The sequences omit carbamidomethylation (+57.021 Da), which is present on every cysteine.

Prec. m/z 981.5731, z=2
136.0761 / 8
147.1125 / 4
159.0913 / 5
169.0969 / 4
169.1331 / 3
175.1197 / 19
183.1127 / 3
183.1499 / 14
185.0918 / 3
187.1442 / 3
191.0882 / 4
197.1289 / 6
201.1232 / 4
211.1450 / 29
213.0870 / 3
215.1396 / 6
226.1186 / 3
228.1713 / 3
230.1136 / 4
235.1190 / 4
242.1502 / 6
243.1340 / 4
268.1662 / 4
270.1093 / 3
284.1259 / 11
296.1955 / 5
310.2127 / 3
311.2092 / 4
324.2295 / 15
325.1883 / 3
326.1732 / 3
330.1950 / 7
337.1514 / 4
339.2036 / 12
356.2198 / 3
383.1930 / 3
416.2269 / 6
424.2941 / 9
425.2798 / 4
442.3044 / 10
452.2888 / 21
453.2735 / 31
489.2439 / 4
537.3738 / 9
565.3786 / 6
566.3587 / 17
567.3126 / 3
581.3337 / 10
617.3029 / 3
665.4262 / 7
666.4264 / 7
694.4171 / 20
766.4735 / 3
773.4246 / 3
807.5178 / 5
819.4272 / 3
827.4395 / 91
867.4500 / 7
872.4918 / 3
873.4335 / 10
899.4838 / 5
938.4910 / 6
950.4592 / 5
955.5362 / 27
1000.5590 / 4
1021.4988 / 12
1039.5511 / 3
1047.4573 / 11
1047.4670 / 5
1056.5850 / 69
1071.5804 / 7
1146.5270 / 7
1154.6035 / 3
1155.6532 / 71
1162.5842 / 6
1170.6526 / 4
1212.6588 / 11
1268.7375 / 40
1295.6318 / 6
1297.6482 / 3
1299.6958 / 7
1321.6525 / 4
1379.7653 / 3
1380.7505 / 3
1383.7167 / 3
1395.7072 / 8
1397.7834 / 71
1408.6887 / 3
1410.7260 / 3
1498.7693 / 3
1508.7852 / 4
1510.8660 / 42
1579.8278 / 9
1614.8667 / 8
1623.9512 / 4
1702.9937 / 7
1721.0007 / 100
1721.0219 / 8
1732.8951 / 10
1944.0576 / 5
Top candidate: AGIPLIEIVTKPIQGAGER (confidence 0.99)
Mods: none; Mass error: +0.3 ppm; Matched intensity: 70%; Cleavages seen: 12 of 18; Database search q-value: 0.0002; Neutral mass: 1961.132 Da
What each peak is: 175.12 y1, 183.11 internal VT-H2O, 183.15 internal IP-CO, 201.12 internal VT, 211.15 internal IP, 215.14 internal IE-CO, 242.15 b3, 243.13 internal IE, 268.17 internal GIP, 311.21 a4, 324.23 internal IPL, 339.20 b4, 356.22 internal LIE, 424.29 a5, 442.30 internal IVTK, 452.29 b5, 453.27 internal PLIE, 489.24 y5, 565.38 b6, 566.36 internal PLIEI, 617.30 y6, 665.43 internal PLIEIV, 666.43 a7, 694.42 b7, 827.44 y8, 955.54 y9, 1039.55 y10-NH3, 1056.59 y10, 1155.65 y11, 1268.74 y12, 1379.77 y13-H2O, 1380.75 y13-NH3, 1397.78 y13, 1510.87 y14, 1623.95 y15, 1702.99 y16-H2O, 1721.00 y16

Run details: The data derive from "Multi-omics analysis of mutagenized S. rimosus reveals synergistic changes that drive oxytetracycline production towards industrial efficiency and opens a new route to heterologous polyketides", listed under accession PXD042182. The biological material was derived from Streptomyces rimosus subsp. rimosus. Conditions of this sample: material: cells. Digested with trypsin. Spectrometer: Q Exactive HF. Peaks come from MaxQuant's processed lists, in which most multiply charged fragments are given as 1+.